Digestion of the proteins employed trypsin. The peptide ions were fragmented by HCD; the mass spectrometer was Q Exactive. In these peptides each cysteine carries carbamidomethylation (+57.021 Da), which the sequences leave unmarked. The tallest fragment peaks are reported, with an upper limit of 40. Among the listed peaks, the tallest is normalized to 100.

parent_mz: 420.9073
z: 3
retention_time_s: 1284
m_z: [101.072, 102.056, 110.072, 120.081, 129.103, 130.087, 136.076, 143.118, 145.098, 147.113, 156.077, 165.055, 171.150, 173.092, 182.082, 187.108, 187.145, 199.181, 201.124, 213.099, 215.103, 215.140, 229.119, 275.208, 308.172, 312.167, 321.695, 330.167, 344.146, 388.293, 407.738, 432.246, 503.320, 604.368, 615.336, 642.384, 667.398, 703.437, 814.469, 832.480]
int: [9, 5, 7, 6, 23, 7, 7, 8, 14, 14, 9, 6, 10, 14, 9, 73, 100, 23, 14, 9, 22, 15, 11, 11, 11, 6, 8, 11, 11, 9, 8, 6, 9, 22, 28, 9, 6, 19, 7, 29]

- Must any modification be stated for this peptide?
  Negative.

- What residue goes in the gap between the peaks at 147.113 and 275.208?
  The peaks are 128.095 apart, matching lysine (K) with residue mass 128.095.

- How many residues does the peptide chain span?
  11 residues in total.

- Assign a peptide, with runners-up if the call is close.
  TLDVEVTDIKK
Conf.: 0.99
Also possible: none in contention

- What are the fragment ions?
  - 147.113: y1
- 275.208: y2
- 388.293: y3
- 503.320: y4
- 604.368: y5
- 703.437: y6
- 832.480: y7
- 215.140: b2
- 330.167: b3
- 129.103: y1-18
- 130.087: y1-17
- 814.469: y7-18
- 407.738: y7-18(2+)
- 187.145: a2
- 187.108: DV-28 internal
- 201.124: VT internal
- 215.103: DV internal
- 229.119: LD internal
- 344.146: DVE internal
- 102.056: imm E

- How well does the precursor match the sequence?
  Theoretical m/z 420.9064; mass error +2.2 ppm.